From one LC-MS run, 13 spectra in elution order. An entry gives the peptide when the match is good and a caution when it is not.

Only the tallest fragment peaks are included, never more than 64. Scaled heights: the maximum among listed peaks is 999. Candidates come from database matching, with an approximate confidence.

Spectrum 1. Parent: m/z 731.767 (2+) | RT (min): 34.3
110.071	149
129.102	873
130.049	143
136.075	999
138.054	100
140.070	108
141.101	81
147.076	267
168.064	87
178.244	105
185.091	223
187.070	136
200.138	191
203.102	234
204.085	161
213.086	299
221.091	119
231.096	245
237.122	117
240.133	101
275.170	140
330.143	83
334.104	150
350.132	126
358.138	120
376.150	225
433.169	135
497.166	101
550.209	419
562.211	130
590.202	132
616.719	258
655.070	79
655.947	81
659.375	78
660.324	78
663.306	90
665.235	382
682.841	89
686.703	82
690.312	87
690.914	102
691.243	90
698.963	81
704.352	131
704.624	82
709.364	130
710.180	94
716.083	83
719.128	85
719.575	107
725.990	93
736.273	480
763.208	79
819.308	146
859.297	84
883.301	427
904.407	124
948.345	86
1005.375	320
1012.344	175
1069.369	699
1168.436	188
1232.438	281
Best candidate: not identified

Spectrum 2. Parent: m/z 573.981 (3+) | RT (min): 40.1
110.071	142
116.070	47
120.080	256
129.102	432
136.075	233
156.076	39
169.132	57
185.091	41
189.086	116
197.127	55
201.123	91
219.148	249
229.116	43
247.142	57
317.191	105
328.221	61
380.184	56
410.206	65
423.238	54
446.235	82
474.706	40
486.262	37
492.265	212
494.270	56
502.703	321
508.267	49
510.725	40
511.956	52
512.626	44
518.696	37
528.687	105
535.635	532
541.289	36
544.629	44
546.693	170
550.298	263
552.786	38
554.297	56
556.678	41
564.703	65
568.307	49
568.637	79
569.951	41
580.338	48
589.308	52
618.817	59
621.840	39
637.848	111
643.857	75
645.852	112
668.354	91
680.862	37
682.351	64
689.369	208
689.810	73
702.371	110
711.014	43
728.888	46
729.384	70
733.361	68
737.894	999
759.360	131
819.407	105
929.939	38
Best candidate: DLRHLRAVPTDEARA
Confidence in the match: 99%
Assigned peaks: b13^2 (737.89), y14^3 (535.64), imm. H (110.07), y7 (759.36), b11^2 (637.85), b12^2 (702.37), y3 (317.19), y12^2 (668.35), a2 (201.12), y4 (446.24), precursor-NH3^3+i (568.64), b13-NH3^2 (729.38), y7^2 (380.18), b7-NH3^2 (423.24), precursor-NH3^3 (568.31), b10^2 (580.34), b13-H2O^2 (728.89), b2 (229.12)

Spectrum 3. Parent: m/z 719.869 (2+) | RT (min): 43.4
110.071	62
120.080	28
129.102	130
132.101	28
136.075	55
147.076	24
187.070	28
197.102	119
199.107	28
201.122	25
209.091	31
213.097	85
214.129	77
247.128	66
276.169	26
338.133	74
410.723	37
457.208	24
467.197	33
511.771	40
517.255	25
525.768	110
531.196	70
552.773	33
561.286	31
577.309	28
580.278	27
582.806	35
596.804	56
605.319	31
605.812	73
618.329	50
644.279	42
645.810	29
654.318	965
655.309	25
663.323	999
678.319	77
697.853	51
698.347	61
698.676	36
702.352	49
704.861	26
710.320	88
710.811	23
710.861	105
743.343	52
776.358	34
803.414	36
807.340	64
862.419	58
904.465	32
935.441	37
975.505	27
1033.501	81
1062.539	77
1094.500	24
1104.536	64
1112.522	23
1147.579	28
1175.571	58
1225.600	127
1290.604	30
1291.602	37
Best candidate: GRYSISRTEAADL
Confidence in the match: 99%
Assigned peaks: b12^2 (654.32), y11 (1225.60), b2-NH3 (197.10), b9^2 (525.77), precursor-H2O^2 (710.86), b9-NH3 (1033.50), y10 (1062.54), b2 (214.13), y2 (247.13), b10-NH3 (1104.54), b11-NH3 (1175.57), y8 (862.42), b11^2 (596.80), imm. Y (136.08), b7^2 (410.72), b12-NH3+i (1291.60), b7-NH3 (803.41), b10-NH3^2 (552.77), b8-NH3 (904.47), b10^2 (561.29), b12-NH3 (1290.60), b12-NH3^2 (645.81), internal AD (187.07), y1 (132.10), b5 (577.31), y9 (975.51), b9-NH3^2 (517.26), internal SI (201.12)

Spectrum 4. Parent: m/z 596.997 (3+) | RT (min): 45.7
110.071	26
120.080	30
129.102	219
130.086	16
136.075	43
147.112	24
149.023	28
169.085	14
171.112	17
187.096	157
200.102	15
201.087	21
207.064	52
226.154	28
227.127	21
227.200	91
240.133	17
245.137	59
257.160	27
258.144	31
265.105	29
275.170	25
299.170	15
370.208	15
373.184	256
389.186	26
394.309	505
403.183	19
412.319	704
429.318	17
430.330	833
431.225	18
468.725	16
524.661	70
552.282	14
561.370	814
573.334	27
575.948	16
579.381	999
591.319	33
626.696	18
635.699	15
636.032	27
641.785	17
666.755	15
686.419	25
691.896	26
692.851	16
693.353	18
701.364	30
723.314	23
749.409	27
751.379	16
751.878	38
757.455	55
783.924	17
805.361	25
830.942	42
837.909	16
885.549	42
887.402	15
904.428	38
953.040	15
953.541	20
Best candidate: KYDHNFVKAINAIQK
Confidence in the match: 90%
Assigned peaks: y1-H2O (129.10), y7 (757.46), imm. Y (136.08), y8 (885.55), y14^2 (830.94), b7 (904.43), precursor-NH3^3 (591.32), y2-NH3 (258.14), imm. F (120.08), b12^2 (701.36), y13^2 (749.41), y5 (573.33), y2-H2O (257.16), y12^2 (691.90), imm. H (110.07), y2 (275.17), b6 (805.36), y6 (686.42), y1 (147.11), b6^2 (403.18), b12-NH3^2+i (693.35), b12-NH3^2 (692.85), y1-NH3 (130.09), b7-NH3 (887.40), b9^2 (552.28)

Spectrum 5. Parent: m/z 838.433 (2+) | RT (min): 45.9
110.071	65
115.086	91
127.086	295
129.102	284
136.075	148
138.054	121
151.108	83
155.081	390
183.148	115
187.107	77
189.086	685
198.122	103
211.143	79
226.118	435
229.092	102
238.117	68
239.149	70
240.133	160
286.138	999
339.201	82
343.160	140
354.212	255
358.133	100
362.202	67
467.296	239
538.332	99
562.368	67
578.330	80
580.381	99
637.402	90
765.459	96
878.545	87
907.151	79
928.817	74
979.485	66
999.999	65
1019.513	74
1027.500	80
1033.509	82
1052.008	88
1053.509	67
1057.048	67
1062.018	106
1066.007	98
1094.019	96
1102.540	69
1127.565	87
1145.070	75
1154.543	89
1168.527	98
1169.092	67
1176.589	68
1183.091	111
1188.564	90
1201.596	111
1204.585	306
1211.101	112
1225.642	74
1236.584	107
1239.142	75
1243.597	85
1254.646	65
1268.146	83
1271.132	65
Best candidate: no reliable match

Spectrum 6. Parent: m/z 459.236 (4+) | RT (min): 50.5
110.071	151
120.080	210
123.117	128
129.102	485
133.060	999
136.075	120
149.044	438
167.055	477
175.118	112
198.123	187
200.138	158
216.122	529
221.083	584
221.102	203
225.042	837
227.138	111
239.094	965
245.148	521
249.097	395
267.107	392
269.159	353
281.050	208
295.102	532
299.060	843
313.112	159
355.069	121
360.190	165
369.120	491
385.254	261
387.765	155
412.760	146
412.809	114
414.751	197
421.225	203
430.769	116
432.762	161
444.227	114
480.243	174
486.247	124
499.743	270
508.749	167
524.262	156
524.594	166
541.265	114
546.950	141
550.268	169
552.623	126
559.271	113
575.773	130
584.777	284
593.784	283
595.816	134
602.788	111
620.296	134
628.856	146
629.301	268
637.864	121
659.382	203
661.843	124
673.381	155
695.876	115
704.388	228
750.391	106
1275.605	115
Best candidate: EHGIRFFETSAKANIN
Confidence in the match: 99%
Assigned peaks: y1 (133.06), b2-H2O (249.10), b2 (267.11), b10-H2O^2 (593.78), b8-H2O^2 (499.74), b11-H2O^2 (629.30), imm. F (120.08), b9-H2O^2 (550.27), b8^2 (508.75), y3 (360.19), imm. H (110.07), b11 (1275.61), b7^2 (444.23), b9^2 (559.27), b10^2 (602.79)

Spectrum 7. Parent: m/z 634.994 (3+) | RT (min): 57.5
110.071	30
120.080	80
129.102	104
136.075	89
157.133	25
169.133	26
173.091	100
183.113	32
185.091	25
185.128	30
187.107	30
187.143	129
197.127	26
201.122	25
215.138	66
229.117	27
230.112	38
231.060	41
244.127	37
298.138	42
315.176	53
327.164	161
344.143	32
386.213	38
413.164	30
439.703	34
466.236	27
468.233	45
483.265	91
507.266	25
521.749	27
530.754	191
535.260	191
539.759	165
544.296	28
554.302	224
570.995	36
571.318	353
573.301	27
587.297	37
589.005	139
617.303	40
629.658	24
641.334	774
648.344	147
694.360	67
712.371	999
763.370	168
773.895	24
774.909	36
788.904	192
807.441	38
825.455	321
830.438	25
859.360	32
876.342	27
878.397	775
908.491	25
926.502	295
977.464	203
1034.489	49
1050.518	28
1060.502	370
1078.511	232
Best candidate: RSAGYLDDVTLASARPGPG
Confidence in the match: 99%
Assigned peaks: y8 (712.37), b8 (878.40), y7 (641.33), b10-H2O (1060.50), y9 (825.46), y10 (926.50), b10 (1078.51), y6 (554.30), b9 (977.46), b15^2 (788.90), b10-H2O^2 (530.75), b5 (535.26), b7 (763.37), b10^2 (539.76), y4 (327.16), b6 (648.34), internal TL-CO (187.14), y2 (173.09), y5 (483.27), imm. Y (136.08), y8-H2O (694.36), internal TL (215.14), b3 (315.18), internal DD (231.06), y3 (230.11), internal ASAR (386.21), y9-H2O (807.44), b11-H2O^2 (587.30), b8^2 (439.70), internal VT-H2O (183.11), internal LDD (344.14), internal LA (185.13), a10 (1050.52), y5-NH3 (466.24), internal LD (229.12), internal TL-H2O (197.13), internal LA-CO (157.13), a5 (507.27), y10-H2O (908.49), internal VT (201.12)

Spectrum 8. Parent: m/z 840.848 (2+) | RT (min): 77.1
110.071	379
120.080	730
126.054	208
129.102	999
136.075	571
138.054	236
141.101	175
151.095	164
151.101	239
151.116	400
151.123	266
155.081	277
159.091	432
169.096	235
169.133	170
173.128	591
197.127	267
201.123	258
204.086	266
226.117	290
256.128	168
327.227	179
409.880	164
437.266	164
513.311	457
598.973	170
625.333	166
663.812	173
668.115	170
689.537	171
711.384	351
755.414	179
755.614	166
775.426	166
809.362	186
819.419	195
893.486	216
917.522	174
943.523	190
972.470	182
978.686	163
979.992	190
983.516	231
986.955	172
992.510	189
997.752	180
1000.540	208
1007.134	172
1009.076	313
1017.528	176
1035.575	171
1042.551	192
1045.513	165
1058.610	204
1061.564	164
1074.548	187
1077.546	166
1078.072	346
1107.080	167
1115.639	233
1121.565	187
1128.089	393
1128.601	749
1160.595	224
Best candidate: none found

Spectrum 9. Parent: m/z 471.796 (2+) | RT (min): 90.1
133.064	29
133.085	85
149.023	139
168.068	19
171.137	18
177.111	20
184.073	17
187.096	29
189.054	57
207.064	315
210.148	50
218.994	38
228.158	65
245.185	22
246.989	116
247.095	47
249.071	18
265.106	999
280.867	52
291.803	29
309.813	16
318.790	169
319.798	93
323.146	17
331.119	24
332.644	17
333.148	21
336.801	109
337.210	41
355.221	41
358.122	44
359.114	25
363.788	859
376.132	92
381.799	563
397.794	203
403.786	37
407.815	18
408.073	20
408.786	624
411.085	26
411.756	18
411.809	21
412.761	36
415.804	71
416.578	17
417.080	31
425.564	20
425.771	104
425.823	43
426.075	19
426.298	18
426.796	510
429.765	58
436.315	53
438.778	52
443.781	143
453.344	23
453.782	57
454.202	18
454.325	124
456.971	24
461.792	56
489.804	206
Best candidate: unidentified

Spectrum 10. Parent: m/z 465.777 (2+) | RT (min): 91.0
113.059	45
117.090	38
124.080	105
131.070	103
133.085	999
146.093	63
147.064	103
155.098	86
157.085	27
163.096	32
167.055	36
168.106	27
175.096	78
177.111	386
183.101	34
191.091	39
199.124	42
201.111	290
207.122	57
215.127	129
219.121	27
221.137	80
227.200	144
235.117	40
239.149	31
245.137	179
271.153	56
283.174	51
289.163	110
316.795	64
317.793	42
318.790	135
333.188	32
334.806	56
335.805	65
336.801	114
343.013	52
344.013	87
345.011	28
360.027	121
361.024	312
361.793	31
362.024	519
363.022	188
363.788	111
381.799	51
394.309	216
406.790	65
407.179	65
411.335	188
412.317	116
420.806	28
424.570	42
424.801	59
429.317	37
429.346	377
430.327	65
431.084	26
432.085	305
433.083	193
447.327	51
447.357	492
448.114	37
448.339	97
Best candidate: no confident match

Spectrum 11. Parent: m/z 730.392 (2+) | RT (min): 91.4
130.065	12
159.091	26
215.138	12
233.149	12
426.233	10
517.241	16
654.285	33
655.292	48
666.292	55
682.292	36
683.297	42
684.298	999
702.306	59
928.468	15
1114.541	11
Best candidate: TGATLINEQWLLT
Confidence in the match: 90%
Assigned peaks: imm. W (159.09), b9 (928.47), y2 (233.15), y2-H2O (215.14), b10 (1114.54), b5-H2O (426.23)

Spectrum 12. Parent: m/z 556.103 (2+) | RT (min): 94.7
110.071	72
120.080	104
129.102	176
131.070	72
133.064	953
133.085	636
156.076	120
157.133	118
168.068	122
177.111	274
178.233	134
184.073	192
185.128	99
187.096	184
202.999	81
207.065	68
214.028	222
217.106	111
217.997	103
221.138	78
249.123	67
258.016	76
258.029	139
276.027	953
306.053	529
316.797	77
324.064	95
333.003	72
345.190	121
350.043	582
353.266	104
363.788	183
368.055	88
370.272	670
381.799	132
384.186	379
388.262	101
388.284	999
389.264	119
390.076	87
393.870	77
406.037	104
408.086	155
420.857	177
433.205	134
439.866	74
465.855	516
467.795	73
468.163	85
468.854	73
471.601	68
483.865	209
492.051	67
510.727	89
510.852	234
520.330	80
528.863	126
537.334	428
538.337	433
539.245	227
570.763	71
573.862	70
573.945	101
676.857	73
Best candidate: no confident match

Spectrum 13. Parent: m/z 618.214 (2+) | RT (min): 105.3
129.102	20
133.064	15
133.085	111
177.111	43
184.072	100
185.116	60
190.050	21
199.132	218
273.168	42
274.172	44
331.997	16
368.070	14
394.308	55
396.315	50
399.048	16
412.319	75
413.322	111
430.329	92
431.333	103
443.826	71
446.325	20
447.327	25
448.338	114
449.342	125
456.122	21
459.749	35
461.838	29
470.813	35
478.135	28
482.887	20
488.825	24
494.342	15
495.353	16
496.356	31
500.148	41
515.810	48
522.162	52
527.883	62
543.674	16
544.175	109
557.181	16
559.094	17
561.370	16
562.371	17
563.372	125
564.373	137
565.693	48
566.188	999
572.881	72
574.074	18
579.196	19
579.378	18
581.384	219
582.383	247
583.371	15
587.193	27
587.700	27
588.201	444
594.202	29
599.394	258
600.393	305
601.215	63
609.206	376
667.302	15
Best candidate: unassigned

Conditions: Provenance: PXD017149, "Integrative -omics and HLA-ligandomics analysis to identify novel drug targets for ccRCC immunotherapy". Organism of origin: Homo sapiens. Note that the peptides were measured with no protease digestion. MS instrument: LTQ Orbitrap | fragmentation: HCD.